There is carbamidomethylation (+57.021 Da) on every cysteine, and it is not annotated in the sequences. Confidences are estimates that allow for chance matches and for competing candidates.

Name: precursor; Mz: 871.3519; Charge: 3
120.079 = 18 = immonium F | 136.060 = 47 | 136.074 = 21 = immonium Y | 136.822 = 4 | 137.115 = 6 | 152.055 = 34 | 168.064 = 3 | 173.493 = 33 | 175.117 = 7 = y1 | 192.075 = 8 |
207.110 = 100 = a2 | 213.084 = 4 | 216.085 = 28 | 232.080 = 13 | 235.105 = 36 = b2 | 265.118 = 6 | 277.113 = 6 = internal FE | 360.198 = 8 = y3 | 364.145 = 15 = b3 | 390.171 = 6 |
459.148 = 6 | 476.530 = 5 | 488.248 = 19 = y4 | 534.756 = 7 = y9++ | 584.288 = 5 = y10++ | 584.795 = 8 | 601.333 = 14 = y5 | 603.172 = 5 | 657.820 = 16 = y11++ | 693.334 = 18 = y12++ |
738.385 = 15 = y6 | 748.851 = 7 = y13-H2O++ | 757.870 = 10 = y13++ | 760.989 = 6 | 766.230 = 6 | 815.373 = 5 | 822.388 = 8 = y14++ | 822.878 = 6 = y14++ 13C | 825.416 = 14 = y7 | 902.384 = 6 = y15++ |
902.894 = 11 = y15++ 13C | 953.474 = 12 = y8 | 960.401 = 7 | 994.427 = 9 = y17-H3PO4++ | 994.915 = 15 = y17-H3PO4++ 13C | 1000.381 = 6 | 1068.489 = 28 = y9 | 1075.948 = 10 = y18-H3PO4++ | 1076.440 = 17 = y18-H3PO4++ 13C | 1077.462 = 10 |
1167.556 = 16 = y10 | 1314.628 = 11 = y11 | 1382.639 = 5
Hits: {"SFEYS[Phospho]DCEEAFVDQSHLQANR": "almost certain"}
Theoretical neutral mass: 2611.0323 Da | Precursor mass error: +0.6 ppm | Matched intensity: 65% | Order not shown by the fragments: S1-F2, Y4-D6, A19-N20

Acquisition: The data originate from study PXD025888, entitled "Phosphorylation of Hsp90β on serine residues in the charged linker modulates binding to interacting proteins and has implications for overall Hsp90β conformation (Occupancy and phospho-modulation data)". The sample was sourced from Homo sapiens. Run on Orbitrap Fusion.